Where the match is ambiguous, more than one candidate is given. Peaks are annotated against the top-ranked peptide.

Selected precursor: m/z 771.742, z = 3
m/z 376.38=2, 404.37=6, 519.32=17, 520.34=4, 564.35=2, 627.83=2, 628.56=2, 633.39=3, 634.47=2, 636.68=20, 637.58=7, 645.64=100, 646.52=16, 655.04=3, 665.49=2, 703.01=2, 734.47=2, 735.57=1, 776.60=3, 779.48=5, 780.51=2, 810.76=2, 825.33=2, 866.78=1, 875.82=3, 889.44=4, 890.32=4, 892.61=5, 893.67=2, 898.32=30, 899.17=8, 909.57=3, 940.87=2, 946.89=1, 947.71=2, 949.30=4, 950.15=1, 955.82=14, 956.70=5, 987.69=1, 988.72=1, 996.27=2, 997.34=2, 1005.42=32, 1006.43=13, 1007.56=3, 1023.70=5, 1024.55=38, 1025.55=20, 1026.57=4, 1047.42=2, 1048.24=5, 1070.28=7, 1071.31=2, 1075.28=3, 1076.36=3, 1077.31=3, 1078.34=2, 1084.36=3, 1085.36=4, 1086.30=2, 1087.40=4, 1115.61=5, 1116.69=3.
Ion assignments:
665.49	y(5)
779.48	y(6)
892.61	y(7)
645.64	y(10)++
776.60	y(12)++
898.32	y(14)++
955.82	y(15)++
404.37	b(1)
519.32	b(2)
633.39	b(3)
909.57	b(5)
1024.55	b(6)
655.04	b(8)++
1005.42	b(14)++
1070.28	b(15)++
520.34	b(2) M+1
634.47	b(3) M+1
780.51	y(6) M+1
893.67	y(7) M+1
1025.55	b(6) M+1
Match: [iTRAQ8plex]-VDNEFDQRLLNTFLER 99%
Matched intensity: 64%
Backbone bonds with an ion: 12 of 15
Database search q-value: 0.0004
From protein: Cytoplasmic dynein 1 heavy chain 1 (Dync1h1, P38650)
Protein positions: 4254-4269

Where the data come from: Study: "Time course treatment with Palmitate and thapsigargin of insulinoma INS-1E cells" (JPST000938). Sample species: Rattus rattus. Sample conditions: material: INS-1E insulinoma cells; strain: INS-1E. Enzymatic digestion was performed using trypsin. Which instrument and fragmentation? LTQ Orbitrap Velos and CID. Low-resolution MS/MS; allow 0.5 m/z on fragment masses.